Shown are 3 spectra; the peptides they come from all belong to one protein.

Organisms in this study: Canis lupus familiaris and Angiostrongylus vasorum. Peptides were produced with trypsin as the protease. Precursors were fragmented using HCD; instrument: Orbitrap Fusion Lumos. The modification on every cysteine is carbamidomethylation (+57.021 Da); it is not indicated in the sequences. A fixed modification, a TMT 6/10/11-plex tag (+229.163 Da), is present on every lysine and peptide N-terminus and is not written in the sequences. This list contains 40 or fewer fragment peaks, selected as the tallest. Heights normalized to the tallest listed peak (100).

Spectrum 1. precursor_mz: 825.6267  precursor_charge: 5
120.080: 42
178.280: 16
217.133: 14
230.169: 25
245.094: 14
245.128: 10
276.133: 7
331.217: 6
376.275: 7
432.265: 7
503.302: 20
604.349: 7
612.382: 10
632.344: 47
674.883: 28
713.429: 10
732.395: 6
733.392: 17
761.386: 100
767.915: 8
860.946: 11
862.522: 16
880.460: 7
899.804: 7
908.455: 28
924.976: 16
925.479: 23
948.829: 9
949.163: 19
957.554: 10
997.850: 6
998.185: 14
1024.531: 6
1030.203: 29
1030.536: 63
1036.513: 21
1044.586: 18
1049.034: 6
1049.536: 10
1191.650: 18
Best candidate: TTAEEFQPFFNEKTFGAGEADCGLRPLFEK (high)
Interpreted peaks: 376.275 -> y1, 862.522 -> y5, 674.883 -> y9^2, 732.395 -> y10^2, 767.915 -> y11^2, 860.946 -> y13^2, 924.976 -> y15^2, 1049.034 -> y17^2, 899.804 -> y20^3, 948.829 -> y21^3, 997.850 -> y22^3, 1030.203 -> y23^3, 331.217 -> b1, 432.265 -> b2, 503.302 -> b3, 632.344 -> b4, 761.386 -> b5, 908.455 -> b6, 1036.513 -> b7, 604.349 -> a4, 733.392 -> a5, 880.460 -> a6, 217.133 -> int(PF-CO), 245.128 -> int(PF), 276.133 -> int(FQ), 120.080 -> F immonium, 230.169 -> tag ion, 925.479 -> y15^2+i, 949.163 -> y21^3+i, 998.185 -> y22^3+i, 1030.536 -> y23^3+i, 1049.536 -> y17^2+i

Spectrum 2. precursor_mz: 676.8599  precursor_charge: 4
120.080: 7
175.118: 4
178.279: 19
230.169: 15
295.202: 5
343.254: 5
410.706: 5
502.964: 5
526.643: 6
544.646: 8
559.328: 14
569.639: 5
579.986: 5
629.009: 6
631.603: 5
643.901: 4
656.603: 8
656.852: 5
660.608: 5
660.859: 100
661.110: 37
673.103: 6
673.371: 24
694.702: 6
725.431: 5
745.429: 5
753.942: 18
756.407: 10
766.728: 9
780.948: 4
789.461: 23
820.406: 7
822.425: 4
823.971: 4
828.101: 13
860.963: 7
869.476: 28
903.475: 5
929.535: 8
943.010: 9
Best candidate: ITDNM[+15.9949]FCAGYKPNEGKR (high)
Interpreted peaks: 175.118 -> y1, 295.202 -> y3^2, 929.535 -> y6, 643.901 -> y7^2, 725.431 -> y8^2, 753.942 -> y9^2, 502.964 -> y9^3, 789.461 -> y10^2, 526.643 -> y10^3, 869.476 -> y11^2, 579.986 -> y11^3, 943.010 -> y12^2, 629.009 -> y12^3, 343.254 -> b1, 559.328 -> b3, 673.371 -> b4, 820.406 -> b5, 745.429 -> y9-NH3^2, 780.948 -> y10-NH3^2, 860.963 -> y11-NH3^2, 756.407 -> b5-CH4SO, 903.475 -> b6-CH4SO, 660.859 -> precursor-CH4SO^4, 120.080 -> F immonium, 230.169 -> tag ion, 661.110 -> precursor-CH4SO^4+i

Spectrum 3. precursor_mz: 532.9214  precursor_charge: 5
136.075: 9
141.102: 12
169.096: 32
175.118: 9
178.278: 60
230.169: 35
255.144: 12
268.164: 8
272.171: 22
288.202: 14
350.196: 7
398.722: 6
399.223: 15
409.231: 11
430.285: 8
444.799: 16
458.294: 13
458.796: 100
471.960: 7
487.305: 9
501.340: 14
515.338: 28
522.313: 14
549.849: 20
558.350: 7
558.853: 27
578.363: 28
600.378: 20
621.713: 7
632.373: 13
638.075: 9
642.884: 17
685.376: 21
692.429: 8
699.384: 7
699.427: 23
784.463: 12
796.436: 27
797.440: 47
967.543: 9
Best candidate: SIEKISM[+15.9949]LEKIYIHPR (high)
Interpreted peaks: 175.118 -> y1, 272.171 -> y2, 409.231 -> y3, 522.313 -> y4, 685.376 -> y5, 578.363 -> y7^2, 642.884 -> y8^2, 699.427 -> y9^2, 430.285 -> b2, 458.796 -> b4^2, 515.338 -> b5^2, 558.853 -> b6^2, 632.373 -> b7^2, 621.713 -> b10^3, 255.144 -> y2-NH3, 549.849 -> b6-H2O^2, 487.305 -> int(EK), 136.075 -> Y immonium, 230.169 -> tag ion

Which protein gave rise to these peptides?
Prothrombin (F2, A0A8C0SEK6, Canis lupus).

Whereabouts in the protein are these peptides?
TTAEEFQPFFNEKTFGAGEADCGLRPLFEK (314-343), SIEKISMLEKIYIHPR (485-500), ITDNMFCAGYKPNEGKR (558-574).

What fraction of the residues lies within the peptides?
Coverage by residue: 63 of 636 (10%).